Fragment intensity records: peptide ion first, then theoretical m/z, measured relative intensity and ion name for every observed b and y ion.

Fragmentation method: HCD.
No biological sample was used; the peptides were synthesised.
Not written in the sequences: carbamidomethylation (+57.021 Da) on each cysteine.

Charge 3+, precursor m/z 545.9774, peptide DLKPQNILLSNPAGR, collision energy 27
175.119 2 y1
200.619 12 y4++
229.118 11 b2
232.140 2 y2
257.640 4 y5++
301.156 3 y6++
303.178 3 y3
348.687 22 b6++
357.213 2 b3
357.698 6 y7++
400.230 64 y4
405.229 36 b7++
414.240 3 y8++
461.771 16 b8++
514.273 30 y5
518.313 4 b9++
561.830 3 b10++
582.325 7 b5
601.305 94 y6
640.359 3 y12++
696.367 73 b6
702.896 1 b13++
704.407 5 y13++
714.389 100 y7
809.452 56 b7
827.473 46 y8
922.536 28 b8
1035.620 4 b9

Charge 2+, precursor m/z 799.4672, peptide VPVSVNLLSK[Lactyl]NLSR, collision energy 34
175.119 31 y1
197.128 57 b2
262.151 8 y2
296.197 10 b3
375.235 3 y3
383.229 20 b4
482.297 6 b5
489.278 11 y4
596.340 7 b6
689.394 9 y5
709.424 5 b7
749.933 11 y13++
776.426 48 y6
889.510 59 y7
1002.594 31 y8
1116.637 89 y9
1215.706 32 y10
1302.738 100 y11
1401.806 38 y12
1498.859 7 y13

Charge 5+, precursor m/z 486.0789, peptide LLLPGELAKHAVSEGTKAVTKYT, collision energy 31
120.066 21 y1
227.175 100 b2
283.129 43 y2
340.259 9 b3
405.740 7 y7++
411.224 11 y3
456.263 2 y8++
484.774 15 y9++
497.932 28 y14+++
512.271 17 y4
540.630 4 y15+++
564.309 15 y16+++
592.812 19 y11++
602.004 14 y17+++
611.340 13 y5
623.376 3 b6
642.346 14 y12++
645.018 5 y18+++
664.025 50 y19+++
677.864 18 y13++
682.377 22 y6
696.376 96 y20+++
746.394 16 y14++
810.441 7 y15++
845.960 5 y16++
902.502 9 y17++
968.541 3 y9
995.534 3 y19++
1184.616 3 y11

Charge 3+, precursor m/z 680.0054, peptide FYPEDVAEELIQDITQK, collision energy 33
147.113 18 y1
275.171 18 y2
311.139 17 b2
366.698 3 y6++
376.219 65 y3
423.240 6 y7++
489.303 32 y4
604.330 64 y5
652.261 6 b5
732.389 100 y6
751.330 16 b6
822.367 12 b7
845.473 80 y7
864.439 3 y15++
951.409 9 b8
958.557 28 y8
1080.452 22 b9
1087.599 13 y9
1193.536 7 b10
1216.642 11 y10
1287.679 13 y11
1386.747 3 y12
1501.774 4 y13

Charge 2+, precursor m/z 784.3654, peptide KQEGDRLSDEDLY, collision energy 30
182.081 12 y1
257.161 4 b2
295.165 9 y2
386.203 3 b3
457.738 1 b8++
515.252 10 b9++
558.252 3 b5
579.773 9 b10++
637.286 100 b11++
693.828 51 b12++
714.353 2 b6
827.437 2 b7
914.469 2 b8
1010.479 4 y8
1029.496 7 b9
1158.539 3 b10
1182.527 7 y10
1273.566 13 b11
1311.570 11 y11
1386.650 2 b12
1439.629 3 y12

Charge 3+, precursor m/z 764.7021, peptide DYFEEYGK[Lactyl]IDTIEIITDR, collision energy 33
175.119 40 y1
279.098 38 b2
290.146 9 y2
309.184 2 y5++
391.194 37 y3
426.166 15 b3
504.278 48 y4
555.209 8 b4
617.362 53 y5
684.251 8 b5
746.404 100 y6
847.314 7 b6
859.488 27 y7
904.336 5 b7
960.536 24 y8
1075.563 51 y9
1104.452 10 b8
1188.647 21 y10
1217.536 3 b9
1445.785 4 y12